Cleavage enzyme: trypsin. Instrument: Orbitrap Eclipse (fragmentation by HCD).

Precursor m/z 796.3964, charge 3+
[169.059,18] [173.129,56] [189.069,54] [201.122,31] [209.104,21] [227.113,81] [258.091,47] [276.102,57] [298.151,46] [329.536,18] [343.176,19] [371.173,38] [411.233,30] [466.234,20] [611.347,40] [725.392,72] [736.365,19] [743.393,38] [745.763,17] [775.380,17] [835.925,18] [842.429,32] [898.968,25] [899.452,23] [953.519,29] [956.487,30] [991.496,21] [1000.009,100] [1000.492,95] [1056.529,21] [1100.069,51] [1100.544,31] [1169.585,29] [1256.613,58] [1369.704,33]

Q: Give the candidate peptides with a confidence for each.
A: GMSISDLADKLSTDDLNSLIAHA - 99%

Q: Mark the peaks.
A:
m/z 227.11: y2+ +HA
m/z 298.15: y3+ +A
m/z 411.23: y4+ +I
m/z 611.35: y6+ +SL
m/z 725.39: y7+ +N
m/z 953.52: y9+ +DL
m/z 1169.59: y11+ +TD
m/z 1256.61: y12+ +S
m/z 1369.70: y13+ +L
m/z 842.43: y16++ +ADK
m/z 898.97: y17++ +L
m/z 956.49: y18++ +D
m/z 1000.01: y19++ +S
m/z 1056.53: y20++ +I
m/z 1100.07: y21++ +S
m/z 189.07: b2+ +GM
m/z 276.10: b3+ +S
m/z 775.38: b8+
m/z 209.10: y2-H2O+
m/z 991.50: y19-NH3++
m/z 258.09: b3-H2O+
m/z 371.17: b4-H2O+
m/z 1000.49: b10-H2O+
m/z 173.13: internal SI-CO
m/z 201.12: internal SI

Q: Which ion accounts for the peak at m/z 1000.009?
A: The ion y19++ gives the peak at m/z 1000.009; it corresponds to the last 19 residues (SDLADKLSTDDLNSLIAHA), charge 2+.

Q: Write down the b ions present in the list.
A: b2, b3 and b8.

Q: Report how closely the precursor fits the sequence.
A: Computed m/z 796.3968, giving -0.5 ppm error.

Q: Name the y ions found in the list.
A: y2, y3, y4, y6, y7, y9, y11, y12, y13, y16, y17, y18, y19, y20 and y21.